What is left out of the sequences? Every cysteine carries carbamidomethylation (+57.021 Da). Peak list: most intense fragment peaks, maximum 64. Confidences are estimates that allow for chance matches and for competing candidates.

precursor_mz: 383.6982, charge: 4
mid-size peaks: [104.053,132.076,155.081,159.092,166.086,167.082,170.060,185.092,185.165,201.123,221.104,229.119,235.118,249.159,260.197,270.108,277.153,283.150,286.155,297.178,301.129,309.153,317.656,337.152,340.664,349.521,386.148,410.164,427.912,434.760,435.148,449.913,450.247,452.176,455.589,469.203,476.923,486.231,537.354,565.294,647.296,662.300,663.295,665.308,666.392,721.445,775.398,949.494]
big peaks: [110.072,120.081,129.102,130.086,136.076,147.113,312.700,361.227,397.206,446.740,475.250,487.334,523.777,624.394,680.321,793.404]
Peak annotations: y1 (147.113), y4 (565.294), y4++ (283.150), y5 (680.321), y5++ (340.664), y6 (793.404), y6++ (397.206), y7++ (446.740), y8 (949.494), y8++ (475.250), y9++ (523.777), y9+++ (349.521), b4 (486.231), y1-H2O (129.102), y1-NH3 (130.086), y5-NH3 (663.295), y6-H2O (775.398), b4-NH3 (469.203), int DPG (270.108), immonium M (104.053)
Call: NQKDPGVLDRMMK
Confidence: almost certain
Backbone bonds with an ion: 7 of 12 | Species: Homo sapiens | Order taken from the database: N1-D4, R10-M12

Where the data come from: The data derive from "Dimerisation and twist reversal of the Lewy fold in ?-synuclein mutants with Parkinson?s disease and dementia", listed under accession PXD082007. Sample: Homo sapiens. Cleaved with trypsin. Frag. method: HCD.